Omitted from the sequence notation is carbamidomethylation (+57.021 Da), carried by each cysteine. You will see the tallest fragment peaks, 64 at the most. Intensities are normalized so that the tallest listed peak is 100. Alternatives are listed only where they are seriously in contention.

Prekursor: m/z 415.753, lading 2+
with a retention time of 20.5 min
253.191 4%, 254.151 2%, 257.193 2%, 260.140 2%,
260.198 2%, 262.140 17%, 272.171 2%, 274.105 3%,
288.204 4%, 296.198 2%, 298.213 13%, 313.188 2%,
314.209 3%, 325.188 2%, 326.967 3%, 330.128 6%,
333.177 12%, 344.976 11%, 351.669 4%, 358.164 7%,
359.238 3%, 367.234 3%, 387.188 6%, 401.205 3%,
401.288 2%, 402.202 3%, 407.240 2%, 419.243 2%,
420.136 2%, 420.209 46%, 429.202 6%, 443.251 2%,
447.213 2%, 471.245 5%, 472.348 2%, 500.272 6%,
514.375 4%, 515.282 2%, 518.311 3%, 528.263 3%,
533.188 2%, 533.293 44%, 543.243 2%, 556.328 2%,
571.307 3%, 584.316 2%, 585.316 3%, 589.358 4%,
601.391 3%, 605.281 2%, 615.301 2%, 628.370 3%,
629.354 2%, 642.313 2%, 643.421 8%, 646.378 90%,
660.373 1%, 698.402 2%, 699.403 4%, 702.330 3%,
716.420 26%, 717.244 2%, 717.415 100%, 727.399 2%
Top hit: IALLSADK (confidence 0.99)
Modified residues: none | Monoisotopic mass: 829.4909 Da | Bonds covered: 6 of 7 | Residues whose order the peaks leave open: D7-K8
Fragment annotation:
253.191 4% none, 254.151 2% none, 257.193 2% none, 260.140 2% none,
260.198 2% none, 262.140 17% y2, 272.171 2% none, 274.105 3% internal-SAD,
288.204 4% none, 296.198 2% internal-LLS-H2O, 298.213 13% b3, 313.188 2% none,
314.209 3% internal-LLS, 325.188 2% none, 326.967 3% none, 330.128 6% none,
333.177 12% y3, 344.976 11% none, 351.669 4% none, 358.164 7% none,
359.238 3% none, 367.234 3% none, 387.188 6% internal-LSAD, 401.205 3% none,
401.288 2% none, 402.202 3% y4-H2O, 407.240 2% parent-NH3^2, 419.243 2% none,
420.136 2% none, 420.209 46% y4, 429.202 6% none, 443.251 2% none,
447.213 2% none, 471.245 5% none, 472.348 2% none, 500.272 6% none,
514.375 4% none, 515.282 2% y5-H2O, 518.311 3% none, 528.263 3% none,
533.188 2% none, 533.293 44% y5, 543.243 2% none, 556.328 2% none,
571.307 3% none, 584.316 2% none, 585.316 3% none, 589.358 4% none,
601.391 3% none, 605.281 2% none, 615.301 2% none, 628.370 3% y6-H2O,
629.354 2% y6-NH3, 642.313 2% none, 643.421 8% none, 646.378 90% y6,
660.373 1% none, 698.402 2% none, 699.403 4% y7-H2O, 702.330 3% none,
716.420 26% none, 717.244 2% none, 717.415 100% y7, 727.399 2% none

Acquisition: Taxonomy: Myxococcus xanthus DK 1622. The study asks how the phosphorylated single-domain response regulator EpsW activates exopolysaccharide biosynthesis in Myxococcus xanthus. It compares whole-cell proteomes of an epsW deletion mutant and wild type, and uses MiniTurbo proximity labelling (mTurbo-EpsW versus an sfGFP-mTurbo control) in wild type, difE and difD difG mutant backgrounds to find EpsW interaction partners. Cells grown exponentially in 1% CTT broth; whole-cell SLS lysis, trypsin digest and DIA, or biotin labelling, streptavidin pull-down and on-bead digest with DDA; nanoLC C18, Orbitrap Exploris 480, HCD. Recorded for this sample: strain: DK1622 background; material: cells. Digestion protease: trypsin. Instrument: Orbitrap Exploris 480 (fragmentation by HCD).